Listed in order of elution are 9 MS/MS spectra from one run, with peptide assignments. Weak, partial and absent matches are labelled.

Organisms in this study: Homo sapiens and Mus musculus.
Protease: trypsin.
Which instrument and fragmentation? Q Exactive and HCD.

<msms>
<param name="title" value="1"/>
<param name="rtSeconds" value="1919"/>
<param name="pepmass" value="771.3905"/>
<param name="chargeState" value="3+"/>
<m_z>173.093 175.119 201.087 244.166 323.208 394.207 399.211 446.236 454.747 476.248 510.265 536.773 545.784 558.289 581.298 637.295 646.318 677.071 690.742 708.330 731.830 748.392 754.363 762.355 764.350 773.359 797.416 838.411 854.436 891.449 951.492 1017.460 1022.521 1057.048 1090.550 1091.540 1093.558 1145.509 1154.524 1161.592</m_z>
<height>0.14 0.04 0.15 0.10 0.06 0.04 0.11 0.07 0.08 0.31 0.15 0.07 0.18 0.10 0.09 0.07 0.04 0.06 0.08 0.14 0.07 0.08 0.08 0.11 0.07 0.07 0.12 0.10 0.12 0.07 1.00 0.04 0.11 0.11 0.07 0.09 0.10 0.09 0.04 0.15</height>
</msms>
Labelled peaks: 173.093 (a(2)), 201.087 (b(2)), 244.166 (y(2)), 323.208 (int(PPK)), 394.207 (int(PGPAA)), 399.211 (y(9)++), 476.248 (y(11)++), 558.289 (y(6)), 797.416 (y(9)), 854.436 (y(10)), 951.492 (y(11)), 1022.521 (y(12)), 1091.540 (b(10)), 1093.558 (y(13))
Proposed sequence: AEPPKAPEQE[+14.0157]QAAPGPAAGGEAPK - 0.15 or AEPPKAPE[+14.0157]QEQAAPGPAAGGEAPK - 0.15 or AEPPK[+14.0157]APEQEQAAPGPAAGGEAPK - 0.05

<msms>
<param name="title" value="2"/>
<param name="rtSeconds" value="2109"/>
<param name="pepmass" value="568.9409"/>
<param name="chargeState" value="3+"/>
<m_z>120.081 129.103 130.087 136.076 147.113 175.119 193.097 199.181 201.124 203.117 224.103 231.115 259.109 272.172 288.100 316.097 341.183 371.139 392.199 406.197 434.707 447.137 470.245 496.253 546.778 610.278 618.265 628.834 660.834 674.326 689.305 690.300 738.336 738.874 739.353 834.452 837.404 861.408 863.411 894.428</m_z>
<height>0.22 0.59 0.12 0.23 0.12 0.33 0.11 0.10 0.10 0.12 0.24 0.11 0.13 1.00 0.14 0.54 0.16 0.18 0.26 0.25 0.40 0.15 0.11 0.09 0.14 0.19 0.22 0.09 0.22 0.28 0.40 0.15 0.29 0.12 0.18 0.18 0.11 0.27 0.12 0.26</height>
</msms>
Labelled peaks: 120.081 (immonium F), 175.119 (y(1)), 406.197 (b(6)++), 434.707 (b(7)++), 610.278 (y(5)), 674.326 (b(5)), 738.336 (y(6)), 837.404 (y(7)), 894.428 (y(8))
Proposed sequence: RLW[+31.9898]ADHGVQAC[+57.0215]FGR - 0.35

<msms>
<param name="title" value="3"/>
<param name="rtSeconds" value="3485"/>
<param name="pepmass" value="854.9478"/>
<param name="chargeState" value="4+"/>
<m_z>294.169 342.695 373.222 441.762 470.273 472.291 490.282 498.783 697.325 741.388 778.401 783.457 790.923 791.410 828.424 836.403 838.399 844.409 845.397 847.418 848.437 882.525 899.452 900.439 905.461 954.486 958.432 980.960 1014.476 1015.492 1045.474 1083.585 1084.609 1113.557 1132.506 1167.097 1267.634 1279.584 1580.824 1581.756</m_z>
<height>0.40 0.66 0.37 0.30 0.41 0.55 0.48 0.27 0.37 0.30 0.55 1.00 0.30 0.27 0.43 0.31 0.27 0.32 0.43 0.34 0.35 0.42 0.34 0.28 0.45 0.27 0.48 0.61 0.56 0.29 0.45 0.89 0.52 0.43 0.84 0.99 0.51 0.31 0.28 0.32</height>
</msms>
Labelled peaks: 294.169 (b(5)++), 342.695 (b(6)++), 373.222 (y(3)), 441.762 (b(8)++), 470.273 (b(9)++), 472.291 (y(4)), 490.282 (b(4)), 498.783 (b(10)++), 741.388 (y(7)), 778.401 (y(22)+++), 783.457 (b(7)), 790.923 (y(15)++), 828.424 (y(8)), 882.525 (b(8)), 899.452 (y(9)), 954.486 (y(18)++), 1014.476 (y(10)), 1083.585 (b(11)), 1113.557 (y(11)), 1167.097 (y(22)++), 1267.634 (y(25)++), 1580.824 (y(15))
Proposed sequence: GRYLPPVVGGSPAEQVNNPELKVDASGPDVPTR with an M+1 precursor - 0.75 or GRYLPPVVGGSPAEQVNN[+0.9840]PELKVDASGPDVPTR - 0.20

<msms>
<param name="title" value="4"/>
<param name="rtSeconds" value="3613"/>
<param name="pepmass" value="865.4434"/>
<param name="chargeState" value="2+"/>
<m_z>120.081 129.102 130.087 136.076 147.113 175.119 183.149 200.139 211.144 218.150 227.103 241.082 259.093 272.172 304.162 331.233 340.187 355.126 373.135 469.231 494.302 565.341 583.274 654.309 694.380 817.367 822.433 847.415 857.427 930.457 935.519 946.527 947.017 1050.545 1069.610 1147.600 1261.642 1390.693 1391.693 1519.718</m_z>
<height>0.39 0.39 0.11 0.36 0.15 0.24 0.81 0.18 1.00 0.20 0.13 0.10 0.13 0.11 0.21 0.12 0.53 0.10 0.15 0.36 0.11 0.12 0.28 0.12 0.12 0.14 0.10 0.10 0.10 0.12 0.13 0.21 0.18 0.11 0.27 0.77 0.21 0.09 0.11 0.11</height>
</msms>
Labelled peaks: 129.102 (y(1)-H2O), 130.087 (y(1)-NH3), 136.076 (immonium Y), 147.113 (y(1)), 183.149 (a(2)), 200.139 (y(2)-H2O), 211.144 (b(2)), 218.150 (y(2)), 241.082 (int(EE-H2O)), 259.093 (int(EE)), 331.233 (y(3)), 340.187 (b(3)), 355.126 (int(EEN-H2O)), 373.135 (int(EEN)), 469.231 (b(4)), 494.302 (y(4)), 565.341 (y(5)), 583.274 (b(5)), 654.309 (int(PDLQEA)), 694.380 (y(6)), 822.433 (y(7)), 935.519 (y(8)), 1050.545 (y(9)), 1147.600 (y(10)), 1261.642 (y(11)), 1390.693 (y(12)), 1391.693 (y(12) M+1), 1519.718 (y(13))
Proposed sequence: [+26.0157]-LAEENPDLQEAYIAK - 0.90

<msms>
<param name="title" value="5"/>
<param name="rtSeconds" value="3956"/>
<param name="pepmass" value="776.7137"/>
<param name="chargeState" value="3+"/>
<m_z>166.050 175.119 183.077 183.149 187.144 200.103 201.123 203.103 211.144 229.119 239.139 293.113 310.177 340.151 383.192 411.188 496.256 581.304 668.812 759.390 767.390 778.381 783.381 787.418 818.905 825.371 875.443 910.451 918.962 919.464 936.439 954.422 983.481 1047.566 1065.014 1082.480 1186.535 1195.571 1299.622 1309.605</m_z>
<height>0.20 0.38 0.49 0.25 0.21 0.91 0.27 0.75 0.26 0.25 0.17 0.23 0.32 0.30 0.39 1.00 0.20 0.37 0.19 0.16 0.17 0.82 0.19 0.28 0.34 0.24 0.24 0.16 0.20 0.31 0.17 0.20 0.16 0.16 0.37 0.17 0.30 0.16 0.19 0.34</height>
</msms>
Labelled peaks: 183.077 (b(2)-NH3), 200.103 (b(2)), 310.177 (y(2)), 496.256 (y(3)), 783.381 (y(12)++), 818.905 (y(13)++), 825.371 (y(6)), 875.443 (y(14)++), 910.451 (y(15)-NH3++), 918.962 (y(15)++), 919.464 (y(15)++ M+1), 954.422 (y(7)), 983.481 (y(16)++), 1065.014 (y(17)++), 1082.480 (y(8)), 1195.571 (y(9)), 1309.605 (y(10))
Proposed sequence: AQYESIAAK[+57.0215]NLQEAEEWYK - 0.75

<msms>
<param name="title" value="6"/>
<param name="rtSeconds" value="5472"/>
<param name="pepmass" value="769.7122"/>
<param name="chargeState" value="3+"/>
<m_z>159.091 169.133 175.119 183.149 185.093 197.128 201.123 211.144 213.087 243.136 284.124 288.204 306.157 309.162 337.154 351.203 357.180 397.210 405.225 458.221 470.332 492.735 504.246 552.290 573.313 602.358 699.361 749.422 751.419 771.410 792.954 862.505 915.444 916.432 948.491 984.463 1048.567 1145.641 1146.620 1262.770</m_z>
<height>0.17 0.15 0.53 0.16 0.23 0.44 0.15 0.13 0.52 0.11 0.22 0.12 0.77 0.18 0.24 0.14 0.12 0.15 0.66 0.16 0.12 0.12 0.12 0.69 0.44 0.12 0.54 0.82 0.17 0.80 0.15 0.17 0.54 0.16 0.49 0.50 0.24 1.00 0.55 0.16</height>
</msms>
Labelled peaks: 185.093 (int(PD-CO)), 213.087 (int(PD)), 243.136 (int(EL)), 284.124 (int(PDA)), 306.157 (b(3)), 357.180 (int(NEL)), 397.210 (int(PDAL)), 405.225 (b(4)), 458.221 (b(8)++), 492.735 (b(9)-H2O++), 504.246 (int(LFNE)), 552.290 (b(5)), 573.313 (y(10)++), 602.358 (y(5)), 699.361 (b(6)), 749.422 (y(6)), 862.505 (y(7)), 915.444 (b(8)), 984.463 (b(9)-H2O), 1048.567 (y(9)), 1145.641 (y(10))
Proposed sequence: [+26.0157]-AAHVFFTDSC[+57.0215]PDALFNELVK - 0.85

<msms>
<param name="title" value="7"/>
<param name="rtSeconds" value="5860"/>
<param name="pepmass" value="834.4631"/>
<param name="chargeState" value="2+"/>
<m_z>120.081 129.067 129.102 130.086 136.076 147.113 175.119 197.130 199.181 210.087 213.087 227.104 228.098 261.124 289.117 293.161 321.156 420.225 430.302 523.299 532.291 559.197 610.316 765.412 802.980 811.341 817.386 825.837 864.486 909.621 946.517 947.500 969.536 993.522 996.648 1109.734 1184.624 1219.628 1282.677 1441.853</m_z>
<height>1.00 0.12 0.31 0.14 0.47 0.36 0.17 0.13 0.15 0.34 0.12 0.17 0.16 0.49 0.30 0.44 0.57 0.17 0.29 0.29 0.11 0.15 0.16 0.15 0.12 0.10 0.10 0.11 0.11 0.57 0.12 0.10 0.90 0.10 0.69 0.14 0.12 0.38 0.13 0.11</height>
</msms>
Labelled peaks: 129.067 (a(1)), 129.102 (y(1)-H2O), 130.086 (y(1)-NH3), 147.113 (y(1)), 210.087 (b(2)-H2O), 228.098 (b(2)), 430.302 (y(4)), 559.197 (b(5)), 909.621 (y(9)), 996.648 (y(10)), 1109.734 (y(11))
Proposed sequence: [+42.0106]-NAGNC[+57.0215]LSPAVIVGLLK - 0.35

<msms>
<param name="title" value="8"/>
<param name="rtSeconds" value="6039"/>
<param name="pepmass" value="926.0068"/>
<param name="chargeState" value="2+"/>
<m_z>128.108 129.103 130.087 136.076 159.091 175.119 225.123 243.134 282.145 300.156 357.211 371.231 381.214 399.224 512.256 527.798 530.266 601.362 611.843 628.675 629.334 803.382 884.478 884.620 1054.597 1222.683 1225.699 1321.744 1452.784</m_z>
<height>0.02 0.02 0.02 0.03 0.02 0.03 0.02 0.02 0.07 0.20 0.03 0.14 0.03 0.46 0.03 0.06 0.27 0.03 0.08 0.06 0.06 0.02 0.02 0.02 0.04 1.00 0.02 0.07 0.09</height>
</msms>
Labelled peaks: 128.108 (a(1)), 175.119 (y(1)), 225.123 (b(2)-H2O), 243.134 (b(2)), 282.145 (b(3)-H2O), 300.156 (b(3)), 371.231 (a(4)), 381.214 (b(4)-H2O), 399.224 (b(4)), 512.256 (b(5)-H2O), 527.798 (y(9)++), 530.266 (b(5)), 601.362 (y(5)), 611.843 (y(11)++), 629.334 (b(6)), 1054.597 (y(9)), 1222.683 (y(11)), 1321.744 (y(12)), 1452.784 (y(13))
Proposed sequence: [+42.0106]-LSGVMVPAPIQDLEALR - 0.90

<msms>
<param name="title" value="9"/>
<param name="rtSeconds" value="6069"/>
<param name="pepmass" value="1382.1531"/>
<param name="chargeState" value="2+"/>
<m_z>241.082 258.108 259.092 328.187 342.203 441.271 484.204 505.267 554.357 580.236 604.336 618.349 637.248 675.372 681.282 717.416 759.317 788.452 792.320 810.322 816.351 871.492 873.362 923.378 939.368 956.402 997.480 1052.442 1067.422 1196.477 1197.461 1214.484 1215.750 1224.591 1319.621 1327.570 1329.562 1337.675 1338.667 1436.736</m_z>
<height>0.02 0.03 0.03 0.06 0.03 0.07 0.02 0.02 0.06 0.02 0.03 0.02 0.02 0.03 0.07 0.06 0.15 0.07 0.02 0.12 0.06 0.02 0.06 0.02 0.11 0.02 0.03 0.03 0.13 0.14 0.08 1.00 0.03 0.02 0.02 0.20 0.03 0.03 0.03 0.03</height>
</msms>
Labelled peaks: 258.108 (y(2)-H2O), 259.092 (y(2)-NH3), 328.187 (b(3)), 342.203 (int(DIL)), 441.271 (b(4)), 484.204 (int(PQEE)), 505.267 (int(DILY)), 554.357 (b(5)), 717.416 (b(6)), 759.317 (y(6)), 788.452 (b(7)), 871.492 (b(8)-H2O), 873.362 (y(8)), 1196.477 (y(11)-H2O), 1197.461 (y(11)-NH3), 1214.484 (y(11)), 1327.570 (y(12)), 1337.675 (b(12)), 1338.667 (b(12) M+1), 1436.736 (b(13))
Proposed sequence: IVDILYATDEGFVIPDEGGPQEEQE - 0.90